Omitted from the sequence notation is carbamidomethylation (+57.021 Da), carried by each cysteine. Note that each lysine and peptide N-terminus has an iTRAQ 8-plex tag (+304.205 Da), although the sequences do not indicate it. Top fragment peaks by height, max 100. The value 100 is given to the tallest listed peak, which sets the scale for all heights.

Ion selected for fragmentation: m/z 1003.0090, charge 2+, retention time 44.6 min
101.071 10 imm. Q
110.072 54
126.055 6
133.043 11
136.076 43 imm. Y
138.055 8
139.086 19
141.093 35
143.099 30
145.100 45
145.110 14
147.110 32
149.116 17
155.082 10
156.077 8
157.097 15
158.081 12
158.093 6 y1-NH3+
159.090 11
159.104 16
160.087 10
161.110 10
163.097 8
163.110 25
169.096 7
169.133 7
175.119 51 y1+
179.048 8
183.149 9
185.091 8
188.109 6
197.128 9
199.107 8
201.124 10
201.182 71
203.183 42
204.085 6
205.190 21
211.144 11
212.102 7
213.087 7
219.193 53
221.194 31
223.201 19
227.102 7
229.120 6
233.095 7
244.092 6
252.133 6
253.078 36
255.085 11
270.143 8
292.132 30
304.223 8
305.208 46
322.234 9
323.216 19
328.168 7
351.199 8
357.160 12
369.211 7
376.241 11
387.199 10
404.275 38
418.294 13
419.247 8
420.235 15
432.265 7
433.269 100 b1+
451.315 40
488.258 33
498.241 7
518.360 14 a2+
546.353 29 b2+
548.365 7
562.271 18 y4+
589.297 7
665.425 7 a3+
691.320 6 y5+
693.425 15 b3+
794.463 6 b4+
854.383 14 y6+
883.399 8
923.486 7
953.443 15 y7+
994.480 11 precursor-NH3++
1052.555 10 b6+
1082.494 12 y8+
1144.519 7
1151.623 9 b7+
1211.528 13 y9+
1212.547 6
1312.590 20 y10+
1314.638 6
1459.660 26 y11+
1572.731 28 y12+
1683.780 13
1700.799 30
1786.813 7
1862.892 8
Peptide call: QLFTEEVYEQQMR
Estimated probability: 99%
Mods: only the fixed ones; Precursor error: +5.2 ppm; Share of listed intensity explained: 27%; Bonds covered: 10 of 12; Protein match: Putative myoferlin-like isoform X18 (C7M84_014235, A0A3R7LY39); Protein positions: 763-775; Measured neutral mass: 2004.003 Da; Stretches of unproven order: Q10-M12

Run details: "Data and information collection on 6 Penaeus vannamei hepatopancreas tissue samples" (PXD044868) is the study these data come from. This sample is of Penaeus vannamei origin. Protease: trypsin. Mass spectrometer: Q Exactive HF.